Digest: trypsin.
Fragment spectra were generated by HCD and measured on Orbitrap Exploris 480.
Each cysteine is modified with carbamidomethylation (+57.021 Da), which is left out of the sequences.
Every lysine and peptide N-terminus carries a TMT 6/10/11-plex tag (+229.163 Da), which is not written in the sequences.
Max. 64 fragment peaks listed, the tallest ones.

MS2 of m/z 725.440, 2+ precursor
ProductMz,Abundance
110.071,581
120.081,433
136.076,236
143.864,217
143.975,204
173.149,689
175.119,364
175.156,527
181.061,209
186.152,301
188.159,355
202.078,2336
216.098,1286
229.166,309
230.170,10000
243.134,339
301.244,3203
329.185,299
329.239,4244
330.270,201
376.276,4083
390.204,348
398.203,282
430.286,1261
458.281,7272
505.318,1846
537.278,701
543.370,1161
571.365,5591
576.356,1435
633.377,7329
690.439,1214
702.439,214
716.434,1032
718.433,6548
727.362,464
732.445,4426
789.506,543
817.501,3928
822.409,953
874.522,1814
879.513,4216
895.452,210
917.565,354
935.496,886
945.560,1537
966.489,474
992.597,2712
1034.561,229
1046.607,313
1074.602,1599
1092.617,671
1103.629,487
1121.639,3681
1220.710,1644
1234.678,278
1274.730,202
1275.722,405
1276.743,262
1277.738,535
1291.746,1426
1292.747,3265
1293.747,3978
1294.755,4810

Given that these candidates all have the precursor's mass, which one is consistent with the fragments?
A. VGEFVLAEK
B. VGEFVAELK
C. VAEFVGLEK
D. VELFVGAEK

VELFVGAEK, candidate D.

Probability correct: 99%
Assigned peaks:
120.081: immonium F
230.170: tag ion
243.134: int(EL)
301.244: a1
329.239: b1
376.276: y1
390.204: int(ELF)
430.286: a2
458.281: b2
505.318: y2
543.370: a3
571.365: b3
576.356: y3
633.377: y4
690.439: a4
716.434: prec-H2O++
718.433: b4
732.445: y5
789.506: a5
817.501: b5
874.522: b6
879.513: y6
917.565: a7
945.560: b7
992.597: y7
1046.607: a8
1074.602: b8
1103.629: y8-H2O
1121.639: y8